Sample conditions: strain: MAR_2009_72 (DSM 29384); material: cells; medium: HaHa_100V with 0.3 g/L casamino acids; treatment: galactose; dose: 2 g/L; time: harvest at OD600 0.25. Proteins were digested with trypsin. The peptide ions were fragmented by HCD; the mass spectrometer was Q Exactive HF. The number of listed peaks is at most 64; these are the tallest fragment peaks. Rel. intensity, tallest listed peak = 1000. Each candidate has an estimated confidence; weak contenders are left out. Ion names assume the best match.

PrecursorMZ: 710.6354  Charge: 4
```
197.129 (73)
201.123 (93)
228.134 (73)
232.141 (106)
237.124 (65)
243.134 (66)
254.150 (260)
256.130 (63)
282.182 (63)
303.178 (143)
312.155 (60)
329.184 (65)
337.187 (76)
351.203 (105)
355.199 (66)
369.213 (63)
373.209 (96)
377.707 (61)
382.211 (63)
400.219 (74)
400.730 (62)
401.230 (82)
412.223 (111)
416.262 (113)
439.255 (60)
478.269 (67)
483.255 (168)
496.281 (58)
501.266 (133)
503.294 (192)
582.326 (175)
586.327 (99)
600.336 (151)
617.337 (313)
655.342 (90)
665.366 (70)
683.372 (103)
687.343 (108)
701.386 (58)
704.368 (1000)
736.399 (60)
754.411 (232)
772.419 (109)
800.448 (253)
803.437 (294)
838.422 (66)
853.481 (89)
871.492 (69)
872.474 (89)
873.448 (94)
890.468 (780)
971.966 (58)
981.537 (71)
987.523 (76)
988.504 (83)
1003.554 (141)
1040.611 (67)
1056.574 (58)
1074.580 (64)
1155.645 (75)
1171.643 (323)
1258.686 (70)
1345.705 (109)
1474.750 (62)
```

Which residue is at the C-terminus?
The residue is arginine (R).

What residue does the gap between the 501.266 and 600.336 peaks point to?
The match is valine (V): gap 99.070, residue mass 99.068.

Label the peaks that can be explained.
232.141 is y2, 303.178 is y3, 416.262 is y4, 503.294 is y5, 617.337 is y6, 704.368 is y7, 803.437 is y8, 890.468 is y9, 1003.554 is y10, 1171.643 is y12, 586.327 is y12++, 1258.686 is y13, 1345.705 is y14, 1474.750 is y15, 373.209 is b4, 501.266 is b6, 600.336 is b7, 701.386 is b8, 772.419 is b9, 871.492 is b10, 1056.574 is b12, 687.343 is y7-NH3, 873.448 is y9-NH3, 254.150 is b3-H2O, 355.199 is b4-H2O, 412.223 is b5-H2O, 483.255 is b6-H2O, 582.326 is b7-H2O, 683.372 is b8-H2O, 754.411 is b9-H2O, 853.481 is b10-H2O, 981.537 is b11-H2O, 197.129 is int PV, 201.123 is int TV, 228.134 is int VQ, 243.134 is int LE, 256.130 is int SPA, 282.182 is int PAI, 329.184 is int VTGA, 369.213 is int SPAI, 382.211 is int VQGP, 400.219 is int TAVQ, 439.255 is int PVLE

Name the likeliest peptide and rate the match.
ATVTGAVTAVQGPVLESSPAISVSNSLAGR [0.99]

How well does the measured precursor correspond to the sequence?
The calculated m/z equals 710.6345; accordingly, the error equals +1.3 ppm.

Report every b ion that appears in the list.
b4, b6, b7, b8, b9, b10 and b12.

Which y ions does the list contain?
y2, y3, y4, y5, y6, y7, y8, y9, y10, y12, y13, y14 and y15.

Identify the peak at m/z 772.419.
At m/z 772.419 the ion is b9, which denotes the first 9 residues (ATVTGAVTA), charge 1+.